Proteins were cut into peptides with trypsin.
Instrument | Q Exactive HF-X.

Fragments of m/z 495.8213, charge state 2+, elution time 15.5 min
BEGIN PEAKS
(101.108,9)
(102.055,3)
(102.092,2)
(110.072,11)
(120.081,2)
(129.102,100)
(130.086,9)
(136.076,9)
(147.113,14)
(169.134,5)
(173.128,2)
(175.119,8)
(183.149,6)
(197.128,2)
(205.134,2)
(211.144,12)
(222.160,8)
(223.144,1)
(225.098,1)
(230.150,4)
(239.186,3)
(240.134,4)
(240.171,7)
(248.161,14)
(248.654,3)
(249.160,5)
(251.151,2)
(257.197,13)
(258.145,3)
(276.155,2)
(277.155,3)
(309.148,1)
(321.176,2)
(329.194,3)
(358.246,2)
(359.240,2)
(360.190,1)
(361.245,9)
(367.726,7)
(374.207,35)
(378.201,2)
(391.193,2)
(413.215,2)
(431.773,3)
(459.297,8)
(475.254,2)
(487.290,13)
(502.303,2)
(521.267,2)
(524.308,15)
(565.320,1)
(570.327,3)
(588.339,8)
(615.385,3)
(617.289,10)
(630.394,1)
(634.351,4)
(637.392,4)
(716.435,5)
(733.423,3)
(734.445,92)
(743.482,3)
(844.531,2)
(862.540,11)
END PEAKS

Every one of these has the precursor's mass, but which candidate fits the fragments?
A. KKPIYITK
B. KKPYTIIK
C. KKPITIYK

KKPIYITK, option A. How many b and y ions match? 13 for A, 8 for B and 9 for C.

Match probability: 99%
What each peak is: 147.11 [y1]; 248.16 [y2]; 361.25 [y3]; 524.31 [y4]; 637.39 [y5]; 734.45 [y6]; 367.73 [y6^2+]; 862.54 [y7]; 431.77 [y7^2+]; 257.20 [b2]; 630.39 [b5]; 743.48 [b6]; 844.53 [b7]; 129.10 [y1-H2O]; 130.09 [y1-NH3]; 230.15 [y2-H2O]; 716.44 [y6-H2O]; 239.19 [b2-H2O]; 240.17 [b2-NH3]; 101.11 [a1]; 183.15 [PI-CO internal]; 211.14 [PI internal]; 249.16 [IY-CO internal]; 277.16 [IY internal]; 360.19 [YIT-H2O internal]; 374.21 [PIY internal]; 378.20 [YIT internal]; 487.29 [PIYI internal]; 502.30 [KPIY internal]; 588.34 [PIYIT internal]; 136.08 [imm Y]